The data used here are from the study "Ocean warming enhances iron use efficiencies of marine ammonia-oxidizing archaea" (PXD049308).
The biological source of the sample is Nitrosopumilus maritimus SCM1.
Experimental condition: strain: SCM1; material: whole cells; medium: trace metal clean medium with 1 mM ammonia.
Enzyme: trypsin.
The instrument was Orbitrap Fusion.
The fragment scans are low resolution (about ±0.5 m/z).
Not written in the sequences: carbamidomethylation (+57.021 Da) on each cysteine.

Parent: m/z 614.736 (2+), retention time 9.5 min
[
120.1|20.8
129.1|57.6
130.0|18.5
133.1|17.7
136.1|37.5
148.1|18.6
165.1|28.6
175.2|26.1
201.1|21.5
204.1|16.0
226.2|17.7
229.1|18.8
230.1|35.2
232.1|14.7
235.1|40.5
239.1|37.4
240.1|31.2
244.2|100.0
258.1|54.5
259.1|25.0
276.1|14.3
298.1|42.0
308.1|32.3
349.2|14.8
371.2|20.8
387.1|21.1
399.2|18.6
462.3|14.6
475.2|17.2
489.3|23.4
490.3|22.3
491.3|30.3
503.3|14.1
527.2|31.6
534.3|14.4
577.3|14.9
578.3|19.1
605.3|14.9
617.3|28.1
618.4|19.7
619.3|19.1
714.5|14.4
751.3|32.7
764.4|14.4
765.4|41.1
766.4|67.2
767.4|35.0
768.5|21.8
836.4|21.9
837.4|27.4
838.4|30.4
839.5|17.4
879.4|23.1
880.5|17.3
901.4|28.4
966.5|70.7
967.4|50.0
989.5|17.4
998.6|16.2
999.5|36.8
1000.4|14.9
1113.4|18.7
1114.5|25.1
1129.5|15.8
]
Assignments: 148.1 is y1 +E; 276.1 is y2 +Q; 308.1 is b2 +FC; 534.3 is b4 +PE; 751.3 is b6 +CG; 387.1 is b3-H2O
Best match: FCPECGTTQE (highly likely)
PTMs: only the fixed ones; Chemical formula: C49H73N13O20S2; Monoisotopic mass: 1227.4536 Da; Explained intensity: 8%; Backbone bonds with an ion: 5 of 9; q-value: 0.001; Order not shown by the fragments: F1-C2, P3-E4, C5-G6